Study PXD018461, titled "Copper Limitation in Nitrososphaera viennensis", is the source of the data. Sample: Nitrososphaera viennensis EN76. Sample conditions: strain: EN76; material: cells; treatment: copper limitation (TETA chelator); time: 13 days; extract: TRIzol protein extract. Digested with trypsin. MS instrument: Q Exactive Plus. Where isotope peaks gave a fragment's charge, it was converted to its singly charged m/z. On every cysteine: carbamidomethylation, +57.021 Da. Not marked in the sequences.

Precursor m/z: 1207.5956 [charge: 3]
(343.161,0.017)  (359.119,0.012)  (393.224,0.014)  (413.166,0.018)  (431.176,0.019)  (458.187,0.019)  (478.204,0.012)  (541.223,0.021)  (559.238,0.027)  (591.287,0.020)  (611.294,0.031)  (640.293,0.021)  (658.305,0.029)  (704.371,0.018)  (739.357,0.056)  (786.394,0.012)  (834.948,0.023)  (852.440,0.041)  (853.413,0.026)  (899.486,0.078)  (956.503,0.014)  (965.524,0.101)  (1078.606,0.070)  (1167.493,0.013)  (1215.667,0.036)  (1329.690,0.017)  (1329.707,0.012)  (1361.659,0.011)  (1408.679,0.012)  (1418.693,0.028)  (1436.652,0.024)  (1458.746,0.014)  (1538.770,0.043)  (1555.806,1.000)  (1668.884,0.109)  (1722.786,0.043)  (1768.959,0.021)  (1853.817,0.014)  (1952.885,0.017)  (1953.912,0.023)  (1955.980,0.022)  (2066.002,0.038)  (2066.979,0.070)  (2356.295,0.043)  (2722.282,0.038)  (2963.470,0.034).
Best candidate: VQDDTVKLGYSDDQTGMVIPENHLLIQSMAFR [almost certain]
PTMs: none; Formula: C157H250N42O52S2; Precursor mass error: -0.0 ppm; Backbone bonds with an ion: 21 of 31; From protein: Putative glyceraldehyde-3-phosphate dehydrogenase, phosphorylating (gap, A0A060HNE8); Protein positions: 320-351; Protein's organism: Nitrososphaera viennensis
Ions assigned:
343.161,b3
359.119,int. QDD
393.224,y3
431.176,int. DDTV
458.187,b4
478.204,int. PENH
541.223,b5-H2O
559.238,b5
591.287,int. PENHL
611.294,y5
640.293,b6-H2O
658.305,b6
704.371,int. PENHLL
739.357,y6
786.394,b7
834.948,y14++
852.440,y7
899.486,b8
956.503,b9
965.524,y8
1078.606,y9
1215.667,y10
1329.707,y11
1361.659,y24++
1436.652,b13
1458.746,y12
1538.770,y13-NH3
1555.806,y13
1668.884,y14
1722.786,b16
1853.817,b17
1952.885,b18
2722.282,y24
2963.470,y26